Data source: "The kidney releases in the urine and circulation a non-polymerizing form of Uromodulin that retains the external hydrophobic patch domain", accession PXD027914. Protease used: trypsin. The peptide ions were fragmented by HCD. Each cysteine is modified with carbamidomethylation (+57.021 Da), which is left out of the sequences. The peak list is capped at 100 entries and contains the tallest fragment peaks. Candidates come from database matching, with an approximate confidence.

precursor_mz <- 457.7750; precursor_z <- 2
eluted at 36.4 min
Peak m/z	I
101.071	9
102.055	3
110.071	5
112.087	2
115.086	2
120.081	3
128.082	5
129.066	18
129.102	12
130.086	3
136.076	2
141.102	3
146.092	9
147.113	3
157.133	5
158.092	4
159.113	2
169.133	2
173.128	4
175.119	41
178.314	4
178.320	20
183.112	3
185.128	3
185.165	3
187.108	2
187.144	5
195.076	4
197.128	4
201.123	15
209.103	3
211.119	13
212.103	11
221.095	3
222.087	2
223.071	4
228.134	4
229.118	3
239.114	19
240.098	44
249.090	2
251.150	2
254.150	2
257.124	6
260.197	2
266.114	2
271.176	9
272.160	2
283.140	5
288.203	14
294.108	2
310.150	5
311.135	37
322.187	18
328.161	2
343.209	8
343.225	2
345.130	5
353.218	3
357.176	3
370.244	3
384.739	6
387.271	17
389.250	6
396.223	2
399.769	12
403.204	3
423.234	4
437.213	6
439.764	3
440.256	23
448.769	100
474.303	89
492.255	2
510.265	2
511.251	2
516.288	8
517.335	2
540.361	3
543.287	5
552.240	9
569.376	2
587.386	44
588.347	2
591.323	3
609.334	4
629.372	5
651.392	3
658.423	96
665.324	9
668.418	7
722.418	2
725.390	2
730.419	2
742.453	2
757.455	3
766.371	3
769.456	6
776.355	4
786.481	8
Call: QQALSVLR
ID confidence: high, 99%
Mods: none | Elemental formula: C39H71N13O12 | Residues the ladder does not order: none
Fragment assignments: a1 (101.071) | imm(R-NH3) (112.087) | int(AL-CO) (157.133) | y1-NH3 (158.092) | int(SV-CO) (159.113) | int(LS-CO) (173.128) | y1 (175.119) | int(LS-H2O) (183.112) | int(AL) (185.128) | int(SV) (187.108) | int(LS) (201.123) | b2-H2O (239.114) | b2-NH3 (240.098) | int(ALS-H2O) (254.150) | b2 (257.124) | y2-NH3 (271.176) | int(ALS) (272.160) | y2 (288.203) | b3-H2O (310.150) | b3-NH3 (311.135) | b3 (328.161) | y3-NH3 (370.244) | y7-H2O 2+ (384.739) | y3 (387.271) | b4-H2O (423.234) | parent-H2O 2+ (448.769) | y4 (474.303) | b5-H2O (510.265) | b5-NH3 (511.251) | y5-H2O (569.376) | y5 (587.386) | b6-H2O (609.334) | y6 (658.423) | b7-H2O (722.418) | y7-NH3 (769.456) | y7 (786.481)